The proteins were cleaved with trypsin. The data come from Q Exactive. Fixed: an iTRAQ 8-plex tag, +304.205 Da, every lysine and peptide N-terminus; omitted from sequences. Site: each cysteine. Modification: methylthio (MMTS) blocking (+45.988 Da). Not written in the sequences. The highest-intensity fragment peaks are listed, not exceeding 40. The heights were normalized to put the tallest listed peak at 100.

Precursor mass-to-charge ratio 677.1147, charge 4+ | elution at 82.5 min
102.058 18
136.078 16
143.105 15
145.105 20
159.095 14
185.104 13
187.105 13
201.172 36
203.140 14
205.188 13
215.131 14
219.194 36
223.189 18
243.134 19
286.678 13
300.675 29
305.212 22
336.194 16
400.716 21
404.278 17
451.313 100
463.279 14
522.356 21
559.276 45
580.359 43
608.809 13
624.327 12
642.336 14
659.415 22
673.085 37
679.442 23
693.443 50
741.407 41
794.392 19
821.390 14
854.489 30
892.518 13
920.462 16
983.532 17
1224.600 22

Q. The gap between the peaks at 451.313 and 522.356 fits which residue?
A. Measured gap 71.043 versus residue mass 71.037: a match to alanine (A).

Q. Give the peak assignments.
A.
451.313 y1 +K
522.356 y2 +A
659.415 y3 +H
463.279 b2 +AS
300.675 b3^2 +H
336.194 b4^2 +A
400.716 b5^2 +E
559.276 b8^2 +TTD
608.809 b9^2 +V
794.392 b12^2 +EIE
305.212 intact tag

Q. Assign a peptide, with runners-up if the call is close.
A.
  ASHAETTDVEIEFAIQHAK: near certain

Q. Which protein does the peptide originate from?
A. Pyruvate kinase (Lalb_Chr16g0385431, A0A6A4NXZ6, Lupinus albus), residues 449 to 467; number of other genes with the same peptide: 1.

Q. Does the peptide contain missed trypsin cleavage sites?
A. None.